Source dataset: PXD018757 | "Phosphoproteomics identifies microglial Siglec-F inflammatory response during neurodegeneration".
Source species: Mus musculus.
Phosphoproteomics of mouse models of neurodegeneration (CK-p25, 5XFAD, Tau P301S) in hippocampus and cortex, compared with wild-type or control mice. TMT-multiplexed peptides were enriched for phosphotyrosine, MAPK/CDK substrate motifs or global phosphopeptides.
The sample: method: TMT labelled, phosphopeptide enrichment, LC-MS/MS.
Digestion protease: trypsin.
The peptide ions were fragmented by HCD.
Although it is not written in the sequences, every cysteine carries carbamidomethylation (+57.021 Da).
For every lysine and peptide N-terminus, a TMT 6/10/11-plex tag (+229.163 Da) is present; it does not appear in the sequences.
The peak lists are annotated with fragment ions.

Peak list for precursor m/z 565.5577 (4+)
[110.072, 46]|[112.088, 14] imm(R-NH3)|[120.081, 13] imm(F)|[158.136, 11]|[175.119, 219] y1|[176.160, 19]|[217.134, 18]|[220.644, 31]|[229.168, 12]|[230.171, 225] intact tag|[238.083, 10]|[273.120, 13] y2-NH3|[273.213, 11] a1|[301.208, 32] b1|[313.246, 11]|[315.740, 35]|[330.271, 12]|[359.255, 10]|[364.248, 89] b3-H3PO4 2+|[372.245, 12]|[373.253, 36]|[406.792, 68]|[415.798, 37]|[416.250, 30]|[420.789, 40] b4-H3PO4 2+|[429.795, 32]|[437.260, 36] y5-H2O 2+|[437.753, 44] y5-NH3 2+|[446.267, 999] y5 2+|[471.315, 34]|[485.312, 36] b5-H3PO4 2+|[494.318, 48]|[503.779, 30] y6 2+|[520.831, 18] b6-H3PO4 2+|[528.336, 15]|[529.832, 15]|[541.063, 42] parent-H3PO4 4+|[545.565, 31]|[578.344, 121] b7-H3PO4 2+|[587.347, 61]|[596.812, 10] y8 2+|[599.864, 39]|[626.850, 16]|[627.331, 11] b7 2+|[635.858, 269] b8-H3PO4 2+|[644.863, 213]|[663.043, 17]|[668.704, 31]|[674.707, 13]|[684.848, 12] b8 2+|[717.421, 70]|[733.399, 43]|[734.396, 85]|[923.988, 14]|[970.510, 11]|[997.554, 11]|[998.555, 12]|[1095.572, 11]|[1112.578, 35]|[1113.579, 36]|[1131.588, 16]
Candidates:
  AKS(ph)IEADDPFKDR, probability 99%
Formula: C88[13C]12H163N21[15N]3O32P; Monoisotopic mass: 2258.1916 Da; Error: +4.4 ppm; Share of listed intensity explained: 64%; Bond coverage: 5 of 12; Source protein: SPARC related modular calcium binding 1 (Smoc1, A0A0R4J1E4); Position in protein: 308-320; Protein's organism: Mus musculus; Residues the ladder does not order: K2-E5, A6-D7, P9-D12